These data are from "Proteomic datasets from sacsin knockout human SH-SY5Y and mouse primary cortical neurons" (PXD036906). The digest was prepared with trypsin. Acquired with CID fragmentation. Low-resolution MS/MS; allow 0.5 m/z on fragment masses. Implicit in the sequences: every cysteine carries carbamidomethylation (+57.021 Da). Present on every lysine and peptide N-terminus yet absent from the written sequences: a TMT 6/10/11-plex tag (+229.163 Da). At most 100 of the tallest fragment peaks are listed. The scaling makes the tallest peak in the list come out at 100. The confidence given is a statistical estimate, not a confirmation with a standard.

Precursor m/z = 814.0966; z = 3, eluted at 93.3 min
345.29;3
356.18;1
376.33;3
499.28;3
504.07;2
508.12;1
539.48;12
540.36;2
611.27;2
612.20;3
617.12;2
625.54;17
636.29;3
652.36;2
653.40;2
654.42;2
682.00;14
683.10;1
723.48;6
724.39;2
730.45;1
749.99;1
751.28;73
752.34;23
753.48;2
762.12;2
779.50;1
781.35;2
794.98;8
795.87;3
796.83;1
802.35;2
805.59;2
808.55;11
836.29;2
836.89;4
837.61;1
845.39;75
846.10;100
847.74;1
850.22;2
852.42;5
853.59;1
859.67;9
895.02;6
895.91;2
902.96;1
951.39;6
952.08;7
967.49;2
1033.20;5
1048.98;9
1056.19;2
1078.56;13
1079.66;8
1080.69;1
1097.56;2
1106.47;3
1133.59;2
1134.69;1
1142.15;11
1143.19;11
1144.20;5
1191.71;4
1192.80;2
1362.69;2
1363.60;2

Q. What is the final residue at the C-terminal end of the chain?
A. Lysine, i.e. K.

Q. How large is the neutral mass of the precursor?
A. (m/z − 1.00728) × 3 = 2439.268 Da.

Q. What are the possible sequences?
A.
* DYQDVRNEIPEEALYK	99%

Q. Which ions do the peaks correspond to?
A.
b1: 345.29
y1: 376.33
y2: 539.48
y2 isotope: 540.36
b8^2+: 625.54
b3: 636.29
b9^2+: 682.00
y4: 723.48
y4 isotope: 724.39
b4: 751.28
b4 isotope: 752.34
b11^2+: 794.98
y12^2+: 845.39
y5: 852.42
y5 isotope: 853.59
b12^2+: 859.67
b13^2+: 895.02
b14^2+: 951.39
b15^2+: 1033.20
y15^2+: 1048.98
y7: 1078.56
y7 isotope: 1079.66
y8: 1191.71
y8 isotope: 1192.80
b9: 1362.69
b9 isotope: 1363.60

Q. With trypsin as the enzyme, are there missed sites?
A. It contains 1, located after R6.

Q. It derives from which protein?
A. Plasma membrane calcium-transporting ATPase 1 (Atp2b1, G5E829), residues 559 to 574.

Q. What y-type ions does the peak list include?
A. y1, y2, y4, y5, y7, y8, y12 and y15.